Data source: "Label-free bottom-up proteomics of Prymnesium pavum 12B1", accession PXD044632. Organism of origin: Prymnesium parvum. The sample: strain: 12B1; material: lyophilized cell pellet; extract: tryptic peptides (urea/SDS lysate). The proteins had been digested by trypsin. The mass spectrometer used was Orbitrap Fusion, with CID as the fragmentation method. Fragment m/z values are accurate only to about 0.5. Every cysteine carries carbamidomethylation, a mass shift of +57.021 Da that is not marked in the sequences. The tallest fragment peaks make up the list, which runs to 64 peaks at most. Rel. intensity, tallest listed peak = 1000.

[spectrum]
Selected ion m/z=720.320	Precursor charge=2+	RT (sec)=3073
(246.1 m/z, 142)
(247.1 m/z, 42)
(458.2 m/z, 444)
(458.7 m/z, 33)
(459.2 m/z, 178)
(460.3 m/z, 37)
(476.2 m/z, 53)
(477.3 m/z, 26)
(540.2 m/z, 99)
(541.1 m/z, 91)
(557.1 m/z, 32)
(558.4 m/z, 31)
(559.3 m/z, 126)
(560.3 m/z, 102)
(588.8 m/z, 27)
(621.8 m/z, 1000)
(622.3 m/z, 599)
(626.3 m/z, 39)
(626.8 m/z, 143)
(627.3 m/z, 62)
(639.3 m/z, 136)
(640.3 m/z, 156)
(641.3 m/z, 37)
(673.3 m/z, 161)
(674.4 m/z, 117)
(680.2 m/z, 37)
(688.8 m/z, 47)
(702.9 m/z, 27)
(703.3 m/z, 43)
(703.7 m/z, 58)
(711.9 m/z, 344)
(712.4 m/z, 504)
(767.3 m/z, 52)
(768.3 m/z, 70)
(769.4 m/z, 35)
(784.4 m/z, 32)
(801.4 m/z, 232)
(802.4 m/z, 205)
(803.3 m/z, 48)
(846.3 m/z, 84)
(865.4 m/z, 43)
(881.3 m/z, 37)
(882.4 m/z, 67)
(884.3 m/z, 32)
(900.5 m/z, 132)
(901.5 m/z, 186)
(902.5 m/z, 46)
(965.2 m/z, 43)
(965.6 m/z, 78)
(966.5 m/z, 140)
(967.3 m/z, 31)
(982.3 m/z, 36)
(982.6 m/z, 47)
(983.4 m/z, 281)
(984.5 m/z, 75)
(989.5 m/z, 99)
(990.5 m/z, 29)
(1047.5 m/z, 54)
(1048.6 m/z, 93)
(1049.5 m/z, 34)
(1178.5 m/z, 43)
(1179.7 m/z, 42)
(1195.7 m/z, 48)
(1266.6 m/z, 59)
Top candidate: GGM(ox)MFVQNTPDAR
How sure: 90%
Other candidates: GGMM(ox)FVQNTPDAR (5%)
Same sequence; the site is what is uncertain.
PTMs: oxidation on M3
Theoretical neutral mass: 1438.6333 Da
Share of listed intensity explained: 24%
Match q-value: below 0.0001
Observed mass: 1438.625 Da
Stretches of unproven order: G1-M3, P10-D11, A12-R13
Marked peaks, taking the likeliest candidate: 246.1 is y2, 458.2 is y4, 540.2 is b5, 559.3 is y5, 639.3 is b6, 673.3 is y6, 767.3 is b7, 784.4 is y7-NH3, 801.4 is y7, 881.3 is b8, 882.4 is y8-H2O, 900.5 is y8, 982.3 is b9, 1047.5 is y9, 1178.5 is y10